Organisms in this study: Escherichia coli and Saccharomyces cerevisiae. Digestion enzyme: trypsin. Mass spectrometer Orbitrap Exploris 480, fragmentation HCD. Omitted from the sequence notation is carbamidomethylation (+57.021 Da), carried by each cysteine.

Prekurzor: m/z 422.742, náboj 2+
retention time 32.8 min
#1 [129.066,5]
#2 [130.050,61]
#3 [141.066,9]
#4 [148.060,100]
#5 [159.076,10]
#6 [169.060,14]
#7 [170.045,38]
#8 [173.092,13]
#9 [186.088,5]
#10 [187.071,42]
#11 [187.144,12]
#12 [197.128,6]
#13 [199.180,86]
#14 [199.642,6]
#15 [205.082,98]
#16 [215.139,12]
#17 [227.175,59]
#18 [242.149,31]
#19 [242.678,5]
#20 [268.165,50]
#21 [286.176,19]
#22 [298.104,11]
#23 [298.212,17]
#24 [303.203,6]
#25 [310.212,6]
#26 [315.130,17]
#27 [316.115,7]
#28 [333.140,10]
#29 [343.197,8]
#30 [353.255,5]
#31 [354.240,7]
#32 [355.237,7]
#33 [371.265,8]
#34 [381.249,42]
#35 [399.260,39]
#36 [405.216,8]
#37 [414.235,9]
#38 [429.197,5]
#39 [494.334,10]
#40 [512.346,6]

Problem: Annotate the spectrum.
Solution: y1-H2O at 130.050, y1 at 148.060, internal AT at 173.092, internal QG at 186.088, y2-H2O at 187.071, internal TL-CO at 187.144, internal TL-H2O at 197.128, a2 at 199.180, y2 at 205.082, internal TL at 215.139, b2 at 227.175, internal LQ at 242.149, internal IAT-H2O at 268.165, internal IAT at 286.176, b3 at 298.212, y3-H2O at 315.130, y3-NH3 at 316.115, y3 at 333.140, internal TLQ at 343.197, a4 at 371.265, b4-H2O at 381.249, b4 at 399.260, internal ATLQ at 414.235, y4-NH3 at 429.197, b5-H2O at 494.334, b5 at 512.346

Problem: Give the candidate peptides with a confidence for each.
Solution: IIATLQGE
Conf.: 99%